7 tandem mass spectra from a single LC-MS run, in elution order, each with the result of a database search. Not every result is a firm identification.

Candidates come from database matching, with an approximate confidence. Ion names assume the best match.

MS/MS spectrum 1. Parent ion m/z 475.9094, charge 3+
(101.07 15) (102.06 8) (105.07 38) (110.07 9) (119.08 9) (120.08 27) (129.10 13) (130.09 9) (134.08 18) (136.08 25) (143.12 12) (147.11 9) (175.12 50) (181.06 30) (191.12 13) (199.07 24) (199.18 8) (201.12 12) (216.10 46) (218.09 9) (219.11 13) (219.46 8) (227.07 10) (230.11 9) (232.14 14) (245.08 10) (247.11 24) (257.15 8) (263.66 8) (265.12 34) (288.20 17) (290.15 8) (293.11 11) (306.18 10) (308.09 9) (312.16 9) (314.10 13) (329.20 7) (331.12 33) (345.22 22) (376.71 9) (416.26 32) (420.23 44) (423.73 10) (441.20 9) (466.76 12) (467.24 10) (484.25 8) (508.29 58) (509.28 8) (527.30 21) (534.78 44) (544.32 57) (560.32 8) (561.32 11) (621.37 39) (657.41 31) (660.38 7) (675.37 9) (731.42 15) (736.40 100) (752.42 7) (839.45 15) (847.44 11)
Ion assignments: none
Match: no reliable match

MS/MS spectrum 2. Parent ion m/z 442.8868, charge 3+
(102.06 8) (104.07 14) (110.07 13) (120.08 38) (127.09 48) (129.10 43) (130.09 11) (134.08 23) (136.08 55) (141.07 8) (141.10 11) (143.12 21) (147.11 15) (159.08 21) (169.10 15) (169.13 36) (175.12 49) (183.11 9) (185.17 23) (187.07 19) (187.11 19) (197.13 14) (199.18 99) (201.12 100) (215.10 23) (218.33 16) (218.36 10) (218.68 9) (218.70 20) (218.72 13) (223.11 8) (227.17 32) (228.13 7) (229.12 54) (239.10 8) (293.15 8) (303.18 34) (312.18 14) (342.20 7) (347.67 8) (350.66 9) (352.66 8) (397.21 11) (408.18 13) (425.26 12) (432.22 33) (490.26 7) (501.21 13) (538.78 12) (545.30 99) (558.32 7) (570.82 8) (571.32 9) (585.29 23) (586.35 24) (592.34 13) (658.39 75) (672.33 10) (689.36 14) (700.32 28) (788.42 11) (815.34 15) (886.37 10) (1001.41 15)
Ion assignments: 110.07: H immonium; 175.12: y1; 199.18: a2; 227.17: b2; 293.15: y4²⁺; 312.18: y2; 350.66: y5²⁺; 408.18: y6²⁺; 425.26: y3; 501.21: y8²⁺; 585.29: y4; 700.32: y5; 815.34: y6; 1001.41: y8
Match: LLVDADN[Deamidated]C[Carbamidomethyl]LHR [99%]
Molecular formula: C55H91N17O19S | Organism: Homo sapiens | Order not fixed by the main ion series: D4-A5

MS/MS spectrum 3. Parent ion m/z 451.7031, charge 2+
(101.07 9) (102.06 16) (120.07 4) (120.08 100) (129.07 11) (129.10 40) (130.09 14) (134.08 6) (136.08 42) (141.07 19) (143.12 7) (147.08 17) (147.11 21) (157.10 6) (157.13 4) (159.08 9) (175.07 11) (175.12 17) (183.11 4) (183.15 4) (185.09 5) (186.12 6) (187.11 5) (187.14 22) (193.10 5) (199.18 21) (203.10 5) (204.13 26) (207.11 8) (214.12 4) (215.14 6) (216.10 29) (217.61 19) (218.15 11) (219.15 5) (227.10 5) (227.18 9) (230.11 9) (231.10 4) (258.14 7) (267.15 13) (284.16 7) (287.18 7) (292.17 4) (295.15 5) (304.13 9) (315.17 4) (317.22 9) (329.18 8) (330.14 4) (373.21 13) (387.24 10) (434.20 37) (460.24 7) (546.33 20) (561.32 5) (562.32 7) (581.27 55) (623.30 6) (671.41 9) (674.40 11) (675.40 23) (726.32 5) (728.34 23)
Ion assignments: 120.08: F immonium; 147.08: a2; 175.07: b2; 175.12: y1; 304.13: b3-H2O; 330.14: y2-NH3; 434.20: y3; 581.27: y4; 728.34: y5
Match: SSFFSD[Carbamidomethyl]R [60%]

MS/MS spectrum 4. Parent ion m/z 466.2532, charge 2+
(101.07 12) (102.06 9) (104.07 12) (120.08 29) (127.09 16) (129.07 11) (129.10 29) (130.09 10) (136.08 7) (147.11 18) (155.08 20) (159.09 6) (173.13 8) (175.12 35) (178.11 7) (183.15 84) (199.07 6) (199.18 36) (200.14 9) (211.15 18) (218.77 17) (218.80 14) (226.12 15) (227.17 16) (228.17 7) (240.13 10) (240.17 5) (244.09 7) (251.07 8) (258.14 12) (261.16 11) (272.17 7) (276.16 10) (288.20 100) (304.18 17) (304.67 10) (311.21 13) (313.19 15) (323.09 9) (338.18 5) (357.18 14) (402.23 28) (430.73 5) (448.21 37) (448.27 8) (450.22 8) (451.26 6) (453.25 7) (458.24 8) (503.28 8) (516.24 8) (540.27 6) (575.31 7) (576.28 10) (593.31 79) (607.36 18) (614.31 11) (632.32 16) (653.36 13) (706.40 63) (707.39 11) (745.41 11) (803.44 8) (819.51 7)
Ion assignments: 101.07: a2; 129.07: b2; 159.09: W immonium; 175.12: y1; 226.12: b3; 288.20: y2; 402.23: y6²⁺; 430.73: y7²⁺; 458.24: int(GPIW[Trp->Kynurenin]); 516.24: int(PIW[Trp->Kynurenin]D); 576.28: y4-NH3; 593.31: y4; 803.44: y6
Match: AGPIW[Trp->Kynurenin]DLR [90%]
Molecular formula: C42H66N12O12 | Order not fixed by the main ion series: W5-D6

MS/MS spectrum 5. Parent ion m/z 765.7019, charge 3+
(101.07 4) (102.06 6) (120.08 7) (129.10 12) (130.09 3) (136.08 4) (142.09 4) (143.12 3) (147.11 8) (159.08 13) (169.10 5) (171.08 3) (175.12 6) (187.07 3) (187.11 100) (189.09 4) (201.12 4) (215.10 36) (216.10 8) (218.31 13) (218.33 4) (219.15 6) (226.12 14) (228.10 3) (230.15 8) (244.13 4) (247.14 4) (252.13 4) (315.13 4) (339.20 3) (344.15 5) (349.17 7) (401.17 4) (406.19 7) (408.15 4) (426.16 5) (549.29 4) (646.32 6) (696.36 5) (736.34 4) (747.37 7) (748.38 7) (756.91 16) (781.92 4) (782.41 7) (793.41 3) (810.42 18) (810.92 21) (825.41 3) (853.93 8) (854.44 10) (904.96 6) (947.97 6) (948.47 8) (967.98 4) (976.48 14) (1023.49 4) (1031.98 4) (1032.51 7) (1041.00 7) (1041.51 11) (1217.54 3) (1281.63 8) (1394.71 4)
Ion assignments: none
Match: none found

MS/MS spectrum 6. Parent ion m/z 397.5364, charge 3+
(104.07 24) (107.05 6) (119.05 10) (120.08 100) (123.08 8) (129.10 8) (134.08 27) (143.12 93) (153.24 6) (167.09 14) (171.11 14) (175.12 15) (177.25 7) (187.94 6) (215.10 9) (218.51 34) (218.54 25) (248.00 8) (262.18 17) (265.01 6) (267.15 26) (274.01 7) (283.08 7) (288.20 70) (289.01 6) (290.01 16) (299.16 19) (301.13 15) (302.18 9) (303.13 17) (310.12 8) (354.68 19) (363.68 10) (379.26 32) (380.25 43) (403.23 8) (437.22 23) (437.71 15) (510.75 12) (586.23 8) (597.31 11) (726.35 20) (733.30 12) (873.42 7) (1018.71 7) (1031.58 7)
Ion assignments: 120.08: F immonium; 143.12: a2; 171.11: b2; 175.12: y1; 288.20: y2; 299.16: y4²⁺; 310.12: int(H[Carbamidomethyl]D); 354.68: y5-H2O²⁺; 363.68: y5²⁺; 403.23: y3; 437.22: y6²⁺; 510.75: y7²⁺; 586.23: int(FEH[Carbamidomethyl]D); 597.31: y4; 726.35: y5; 873.42: y6
Match: GLFFEH[Carbamidomethyl]DLR [75%]

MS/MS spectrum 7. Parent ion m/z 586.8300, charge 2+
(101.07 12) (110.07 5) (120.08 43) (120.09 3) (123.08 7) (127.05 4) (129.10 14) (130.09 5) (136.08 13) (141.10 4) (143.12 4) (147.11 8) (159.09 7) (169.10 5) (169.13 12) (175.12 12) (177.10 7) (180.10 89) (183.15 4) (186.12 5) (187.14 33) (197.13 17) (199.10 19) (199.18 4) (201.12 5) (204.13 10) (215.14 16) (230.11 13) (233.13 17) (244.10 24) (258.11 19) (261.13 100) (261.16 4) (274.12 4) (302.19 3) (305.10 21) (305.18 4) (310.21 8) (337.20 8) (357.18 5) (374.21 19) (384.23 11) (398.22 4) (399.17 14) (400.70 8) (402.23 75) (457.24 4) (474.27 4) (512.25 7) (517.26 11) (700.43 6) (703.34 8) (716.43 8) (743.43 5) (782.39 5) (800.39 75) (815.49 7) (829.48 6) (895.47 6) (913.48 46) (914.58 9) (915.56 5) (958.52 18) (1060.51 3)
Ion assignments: 175.12: y1; 187.14: a2; 197.13: b2-H2O; 215.14: b2; 457.24: y3-NH3; 474.27: y3; 700.43: y5; 829.48: y6; 958.52: y7
Match: TLEEILLE[Carbamidomethyl]R [40%]

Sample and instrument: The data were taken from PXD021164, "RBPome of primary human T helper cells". This one is from Homo sapiens. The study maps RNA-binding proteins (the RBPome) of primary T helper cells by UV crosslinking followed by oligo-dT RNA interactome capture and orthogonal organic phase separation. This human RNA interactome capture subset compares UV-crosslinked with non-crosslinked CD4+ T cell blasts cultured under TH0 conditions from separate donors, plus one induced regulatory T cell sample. Sample details: material: CD4+ T helper cells (TH0 culture); treatment: UV crosslinking; extract: oligo-dT RNA interactome capture eluate, RNase treated. The protease here was trypsin. The instrument in this experiment was Q Exactive HF; ions were fragmented by HCD.